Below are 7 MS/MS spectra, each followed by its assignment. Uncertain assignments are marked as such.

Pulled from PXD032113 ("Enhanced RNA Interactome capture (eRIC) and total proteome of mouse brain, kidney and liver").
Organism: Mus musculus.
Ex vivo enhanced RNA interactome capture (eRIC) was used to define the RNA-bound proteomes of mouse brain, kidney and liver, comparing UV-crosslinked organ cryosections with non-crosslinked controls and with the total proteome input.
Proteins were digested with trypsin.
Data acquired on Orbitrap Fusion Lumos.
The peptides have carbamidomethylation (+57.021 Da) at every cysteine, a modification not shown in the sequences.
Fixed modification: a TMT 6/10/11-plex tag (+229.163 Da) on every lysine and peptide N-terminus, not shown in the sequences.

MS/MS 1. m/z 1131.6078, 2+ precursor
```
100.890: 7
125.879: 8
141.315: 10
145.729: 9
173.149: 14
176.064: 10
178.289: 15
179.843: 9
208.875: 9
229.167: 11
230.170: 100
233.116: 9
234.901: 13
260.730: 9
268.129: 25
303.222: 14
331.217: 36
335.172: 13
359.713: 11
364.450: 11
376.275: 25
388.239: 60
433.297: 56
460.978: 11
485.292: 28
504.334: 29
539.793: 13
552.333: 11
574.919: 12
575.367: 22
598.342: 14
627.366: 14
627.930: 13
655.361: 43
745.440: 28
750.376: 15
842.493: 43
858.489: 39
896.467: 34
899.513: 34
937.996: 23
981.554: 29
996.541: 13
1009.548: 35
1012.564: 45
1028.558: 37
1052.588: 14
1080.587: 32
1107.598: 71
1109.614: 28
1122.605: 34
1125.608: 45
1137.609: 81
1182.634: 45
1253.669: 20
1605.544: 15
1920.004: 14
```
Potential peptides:
* TGPP(+15.99)GPSGIAGP(+15.99)P(+15.99)GPP(+15.99)GAAGK [70%]
* TGPP(+15.99)GPSGIAGPP(+15.99)GP(+15.99)P(+15.99)GAAGK [5%]
Annotated peaks for the leading candidate: 230.17 -> tag ion, 268.13 -> int(GPP(+15.99)), 303.22 -> a(1), 331.22 -> b(1), 376.28 -> y(1), 388.24 -> b(2), 433.30 -> y(2), 485.29 -> b(3), 504.33 -> y(3), 575.37 -> y(4), 598.34 -> b(4), 627.37 -> a(5), 655.36 -> b(5), 745.44 -> y(6), 842.49 -> y(7), 896.47 -> b(8), 899.51 -> y(8), 938.00 -> y(19)^2+, 981.55 -> a(9), 1009.55 -> b(9), 1012.56 -> y(9), 1052.59 -> a(10), 1080.59 -> b(10), 1109.61 -> a(11), 1122.61 -> prec-18^2+, 1125.61 -> y(10), 1137.61 -> b(11), 1182.63 -> y(11), 1253.67 -> y(12)

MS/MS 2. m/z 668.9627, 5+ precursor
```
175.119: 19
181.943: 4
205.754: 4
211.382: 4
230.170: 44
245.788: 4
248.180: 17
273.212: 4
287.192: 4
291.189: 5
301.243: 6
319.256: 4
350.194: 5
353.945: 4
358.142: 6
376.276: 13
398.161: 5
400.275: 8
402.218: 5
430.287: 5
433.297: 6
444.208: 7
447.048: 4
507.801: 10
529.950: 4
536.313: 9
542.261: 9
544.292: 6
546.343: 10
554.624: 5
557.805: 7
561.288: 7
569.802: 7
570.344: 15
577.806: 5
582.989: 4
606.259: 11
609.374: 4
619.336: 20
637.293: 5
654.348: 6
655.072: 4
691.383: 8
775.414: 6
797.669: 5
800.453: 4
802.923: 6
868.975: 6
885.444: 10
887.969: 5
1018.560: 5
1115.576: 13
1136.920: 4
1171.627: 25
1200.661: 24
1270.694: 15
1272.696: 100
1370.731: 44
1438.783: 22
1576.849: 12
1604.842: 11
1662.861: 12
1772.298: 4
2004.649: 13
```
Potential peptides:
* GEAGP(+15.99)KGEP(+15.99)GPHGIQGPIGPP(+15.99)GEEGKR [70%]
Annotated peaks: 175.12 -> y(1), 230.17 -> tag ion, 287.19 -> b(1), 507.80 -> b(6)^2+, 536.31 -> b(7)^2+, 544.29 -> b(4), 554.62 -> b(13)^3+, 557.81 -> y(8)^2+, 577.81 -> y(9)-17^2+, 691.38 -> y(11)^2+, 775.41 -> b(20)^3+, 802.92 -> b(12)^2+, 868.98 -> y(15)^2+, 887.97 -> b(14)^2+, 1171.63 -> y(9), 1200.66 -> b(8), 1370.73 -> b(10), 1438.78 -> y(12), 1576.85 -> a(12), 1604.84 -> b(12)

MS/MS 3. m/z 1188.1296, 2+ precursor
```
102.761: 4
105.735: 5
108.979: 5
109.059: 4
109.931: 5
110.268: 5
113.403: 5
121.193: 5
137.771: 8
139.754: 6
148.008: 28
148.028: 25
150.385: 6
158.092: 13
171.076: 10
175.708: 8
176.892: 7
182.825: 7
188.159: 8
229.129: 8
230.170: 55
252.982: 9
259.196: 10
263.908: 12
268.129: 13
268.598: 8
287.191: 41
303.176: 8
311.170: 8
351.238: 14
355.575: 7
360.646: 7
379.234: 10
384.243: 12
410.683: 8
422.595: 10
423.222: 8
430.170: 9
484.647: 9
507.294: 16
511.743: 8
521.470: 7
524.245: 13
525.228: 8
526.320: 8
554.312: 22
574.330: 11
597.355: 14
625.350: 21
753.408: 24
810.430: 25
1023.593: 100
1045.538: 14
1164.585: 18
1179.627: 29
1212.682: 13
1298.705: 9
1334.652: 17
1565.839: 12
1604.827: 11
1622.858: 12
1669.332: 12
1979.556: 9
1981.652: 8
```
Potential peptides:
* GPP(+15.99)GAQGPP(+15.99)GSP(+15.99)GP(+15.99)LGIAGLTGAR [35%]
Annotated peaks: 158.09 -> y(1)-17, 171.08 -> int(P(+15.99)G), 229.13 -> y(2)-17, 230.17 -> tag ion, 259.20 -> a(1), 268.13 -> int(PP(+15.99)G), 287.19 -> b(1), 303.18 -> y(3), 384.24 -> b(2), 524.25 -> int(PP(+15.99)GAQG), 525.23 -> int(PP(+15.99)GSP(+15.99)G), 526.32 -> a(4), 554.31 -> b(4), 574.33 -> y(6), 597.36 -> a(5), 625.35 -> b(5), 753.41 -> b(6), 810.43 -> b(7), 1023.59 -> y(11)-18, 1164.59 -> b(11), 1298.71 -> y(14), 1334.65 -> b(13), 1565.84 -> y(17), 1604.83 -> y(18)-18, 1622.86 -> y(18)

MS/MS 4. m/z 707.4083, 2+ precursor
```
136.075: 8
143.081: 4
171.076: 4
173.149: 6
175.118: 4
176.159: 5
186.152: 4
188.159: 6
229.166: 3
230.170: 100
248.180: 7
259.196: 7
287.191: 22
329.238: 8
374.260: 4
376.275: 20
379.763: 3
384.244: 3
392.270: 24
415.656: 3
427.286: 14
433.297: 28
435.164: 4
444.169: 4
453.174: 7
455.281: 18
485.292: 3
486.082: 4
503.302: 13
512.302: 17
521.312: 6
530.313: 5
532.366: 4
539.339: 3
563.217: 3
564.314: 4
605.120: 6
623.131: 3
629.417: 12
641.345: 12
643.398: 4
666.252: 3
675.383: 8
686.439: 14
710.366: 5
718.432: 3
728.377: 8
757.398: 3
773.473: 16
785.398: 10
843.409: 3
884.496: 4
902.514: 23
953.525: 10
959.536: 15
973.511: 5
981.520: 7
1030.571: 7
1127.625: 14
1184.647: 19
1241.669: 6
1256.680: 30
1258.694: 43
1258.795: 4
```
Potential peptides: not identified

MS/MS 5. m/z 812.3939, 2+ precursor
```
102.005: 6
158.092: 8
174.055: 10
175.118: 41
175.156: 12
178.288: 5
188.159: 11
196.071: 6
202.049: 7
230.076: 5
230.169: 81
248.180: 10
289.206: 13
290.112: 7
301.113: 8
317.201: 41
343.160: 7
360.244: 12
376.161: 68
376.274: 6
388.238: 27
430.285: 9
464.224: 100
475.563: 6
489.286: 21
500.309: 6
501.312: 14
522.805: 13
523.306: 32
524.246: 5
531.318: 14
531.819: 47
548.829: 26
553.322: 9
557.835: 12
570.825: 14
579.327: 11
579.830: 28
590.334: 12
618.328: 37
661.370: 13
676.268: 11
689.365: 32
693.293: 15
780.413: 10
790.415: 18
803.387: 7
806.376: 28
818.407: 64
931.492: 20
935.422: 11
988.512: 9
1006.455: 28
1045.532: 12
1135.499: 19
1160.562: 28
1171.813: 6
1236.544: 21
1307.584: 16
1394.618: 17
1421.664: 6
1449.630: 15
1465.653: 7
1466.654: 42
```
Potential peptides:
* SATEAELGGDAW(+31.99)R [90%]
Annotated peaks: 158.09 -> y(1)-17, 175.12 -> y(1), 230.08 -> int(GGD), 230.17 -> tag ion, 289.21 -> a(1), 290.11 -> int(AW(+31.99)), 301.11 -> int(GGDA), 317.20 -> b(1), 343.16 -> int(LGGD), 360.24 -> a(2), 376.16 -> y(2)-17, 388.24 -> b(2), 464.22 -> y(3), 489.29 -> b(3), 590.33 -> a(4), 618.33 -> b(4), 661.37 -> a(5), 676.27 -> y(6)-17, 689.37 -> b(5), 693.29 -> y(6), 790.42 -> a(6), 803.39 -> prec-18^2+, 806.38 -> y(7), 818.41 -> b(6), 931.49 -> b(7), 935.42 -> y(8), 988.51 -> b(8), 1006.46 -> y(9), 1045.53 -> b(9), 1135.50 -> y(10), 1160.56 -> b(10), 1236.54 -> y(11), 1307.58 -> y(12)

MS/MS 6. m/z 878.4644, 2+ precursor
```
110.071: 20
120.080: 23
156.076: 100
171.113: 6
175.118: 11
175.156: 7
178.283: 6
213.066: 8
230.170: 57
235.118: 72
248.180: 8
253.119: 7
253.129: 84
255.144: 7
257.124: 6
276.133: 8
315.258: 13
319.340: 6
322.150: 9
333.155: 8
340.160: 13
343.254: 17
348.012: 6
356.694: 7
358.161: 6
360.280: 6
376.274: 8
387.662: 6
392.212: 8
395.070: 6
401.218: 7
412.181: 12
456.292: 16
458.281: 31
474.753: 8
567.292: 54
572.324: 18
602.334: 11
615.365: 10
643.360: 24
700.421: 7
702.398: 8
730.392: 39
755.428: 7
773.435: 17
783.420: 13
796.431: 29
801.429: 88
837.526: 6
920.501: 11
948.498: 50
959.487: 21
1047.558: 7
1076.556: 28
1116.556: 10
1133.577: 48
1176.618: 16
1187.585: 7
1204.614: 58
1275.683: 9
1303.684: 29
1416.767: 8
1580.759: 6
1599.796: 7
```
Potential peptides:
* LDNASAFQGAVISPH [99%]
Annotated peaks: 110.07 -> Imm-H, 120.08 -> Imm-F, 156.08 -> y(1), 171.11 -> int(AV), 230.17 -> tag ion, 235.12 -> y(2)-18, 253.13 -> y(2), 257.12 -> int(QGA), 276.13 -> int(FQ), 315.26 -> a(1), 322.15 -> y(3)-18, 333.16 -> int(FQG), 340.16 -> y(3), 343.25 -> b(1), 458.28 -> b(2), 572.32 -> b(3), 615.37 -> a(4), 643.36 -> b(4), 702.40 -> a(5), 730.39 -> b(5), 773.44 -> a(6), 783.42 -> b(6)-18, 801.43 -> b(6), 920.50 -> a(7), 948.50 -> b(7), 1076.56 -> b(8), 1116.56 -> b(9)-17, 1133.58 -> b(9), 1176.62 -> a(10), 1187.59 -> b(10)-17, 1204.61 -> b(10), 1275.68 -> a(11), 1303.68 -> b(11), 1416.77 -> b(12)

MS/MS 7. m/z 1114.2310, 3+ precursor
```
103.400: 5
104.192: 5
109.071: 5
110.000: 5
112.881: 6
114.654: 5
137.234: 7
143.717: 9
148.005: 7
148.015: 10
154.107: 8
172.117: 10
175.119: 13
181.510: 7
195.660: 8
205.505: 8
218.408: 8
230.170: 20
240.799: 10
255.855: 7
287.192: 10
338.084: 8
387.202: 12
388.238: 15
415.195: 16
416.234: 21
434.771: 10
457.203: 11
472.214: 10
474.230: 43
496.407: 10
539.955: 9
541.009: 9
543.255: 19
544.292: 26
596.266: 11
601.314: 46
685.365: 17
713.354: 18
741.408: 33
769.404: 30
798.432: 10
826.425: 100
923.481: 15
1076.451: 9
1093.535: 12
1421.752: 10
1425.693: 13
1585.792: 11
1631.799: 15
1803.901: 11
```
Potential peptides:
* GEQGPAGPP(+15.99)GFQGLP(+15.99)GP(+15.99)SGTTGEVGKP(+15.99)GER [40%]
Annotated peaks: 175.12 -> y(1), 230.17 -> tag ion, 287.19 -> b(1), 388.24 -> a(2), 415.20 -> int(PP(+15.99)GF), 416.23 -> b(2), 457.20 -> y(4)-17, 474.23 -> y(4), 543.26 -> int(PP(+15.99)GFQ), 544.29 -> b(3), 601.31 -> b(4), 741.41 -> a(6), 769.40 -> b(6), 798.43 -> a(7), 826.43 -> b(7), 923.48 -> b(8), 1425.69 -> b(13)